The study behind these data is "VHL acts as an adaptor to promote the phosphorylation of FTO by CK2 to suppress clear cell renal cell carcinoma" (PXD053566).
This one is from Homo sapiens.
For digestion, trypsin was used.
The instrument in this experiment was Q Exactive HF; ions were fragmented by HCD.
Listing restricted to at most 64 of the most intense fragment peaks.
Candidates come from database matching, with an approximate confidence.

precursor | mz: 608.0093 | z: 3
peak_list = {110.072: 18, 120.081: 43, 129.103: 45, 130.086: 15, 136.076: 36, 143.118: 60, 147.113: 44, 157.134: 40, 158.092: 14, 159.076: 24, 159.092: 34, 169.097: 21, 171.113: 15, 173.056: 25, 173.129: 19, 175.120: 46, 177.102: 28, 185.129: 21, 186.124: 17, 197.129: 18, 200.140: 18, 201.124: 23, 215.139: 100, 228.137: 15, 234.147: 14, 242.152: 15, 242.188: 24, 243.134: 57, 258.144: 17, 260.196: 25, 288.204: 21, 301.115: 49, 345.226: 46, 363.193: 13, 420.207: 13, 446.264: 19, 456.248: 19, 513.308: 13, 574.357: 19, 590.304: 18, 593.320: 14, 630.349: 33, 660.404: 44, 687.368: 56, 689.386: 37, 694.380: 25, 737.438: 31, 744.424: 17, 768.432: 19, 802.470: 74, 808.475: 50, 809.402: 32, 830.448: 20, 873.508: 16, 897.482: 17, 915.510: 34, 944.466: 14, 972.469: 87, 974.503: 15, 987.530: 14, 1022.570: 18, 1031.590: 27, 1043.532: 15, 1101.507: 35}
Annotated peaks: 147.113 y1, 420.207 y3, 590.304 y5, 687.368 y6, 186.124 b2, 737.438 b8, 808.475 b9, 1022.570 b11, 129.103 y1-18, 130.086 y1-17, 897.482 y8-18, 169.097 b2-17
Suggested sequence: KGVNLPGAAVDLPAVSE[Carbamidomethyl]K - 25%
Observed mass: 1821.006 Da